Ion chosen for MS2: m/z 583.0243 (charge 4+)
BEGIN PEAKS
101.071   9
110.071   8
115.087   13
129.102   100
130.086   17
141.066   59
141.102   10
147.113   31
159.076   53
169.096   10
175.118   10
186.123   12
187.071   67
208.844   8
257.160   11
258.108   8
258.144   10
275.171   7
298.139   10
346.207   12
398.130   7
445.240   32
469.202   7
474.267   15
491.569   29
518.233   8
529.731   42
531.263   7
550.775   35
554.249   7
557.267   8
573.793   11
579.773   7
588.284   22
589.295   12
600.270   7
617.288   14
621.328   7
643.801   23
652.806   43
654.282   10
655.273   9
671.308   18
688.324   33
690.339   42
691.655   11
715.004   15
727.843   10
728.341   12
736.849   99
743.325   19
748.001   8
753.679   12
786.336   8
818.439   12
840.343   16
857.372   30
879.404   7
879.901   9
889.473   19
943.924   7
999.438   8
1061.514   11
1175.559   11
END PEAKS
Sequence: ADAGKEGNNPAENGDAKTDQAQK 99%
Chemical formula: C92H149N31O40 | Precursor mass error: +4.4 ppm | Share of listed intensity explained: 74% | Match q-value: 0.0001 | Protein's organism: Homo sapiens | Neutral mass: 2328.068 Da | Residues whose order the peaks leave open: A1-D2, G4-K5, G7-N8, G14-D15
Assignments:
129.102,y1-H2O
736.849,y14 2+
187.071,b2
159.076,a2
652.806,y12 2+
690.339,y6
688.324,y13 2+
445.240,y8 2+
147.113,y1
857.372,b9
491.569,y14 3+
643.801,y12-H2O 2+
588.284,y11 2+
889.473,y8
743.325,b8
130.086,y1-NH3
840.343,b9-NH3
474.267,y4
715.004,y21 3+
589.295,y5
818.439,y7
186.123,internal GK
728.341,y14-NH3 2+
346.207,y3
1175.559,y11
1061.514,y10
257.160,y2-H2O
298.139,internal PAE
727.843,y14-H2O 2+
258.144,y2-NH3
169.096,internal PA
654.282,b14-H2O 2+
141.102,internal PA-CO
101.071,imm Q
879.901,y17 2+ 13C
258.108,b3
531.263,y10 2+
275.171,y2
879.404,y17 2+
943.924,y18 2+
579.773,y11-NH3 2+
469.202,b10-NH3 2+

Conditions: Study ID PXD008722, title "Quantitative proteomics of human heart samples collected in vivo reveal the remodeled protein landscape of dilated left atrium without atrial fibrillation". Material from Homo sapiens was analysed. Experimental condition: material: right atrium biopsy; clinical group: mitral valve regurgitation; fraction: 2. Enzyme used for proteolysis: trypsin. The peptide ions were fragmented by HCD; the mass spectrometer was Q Exactive.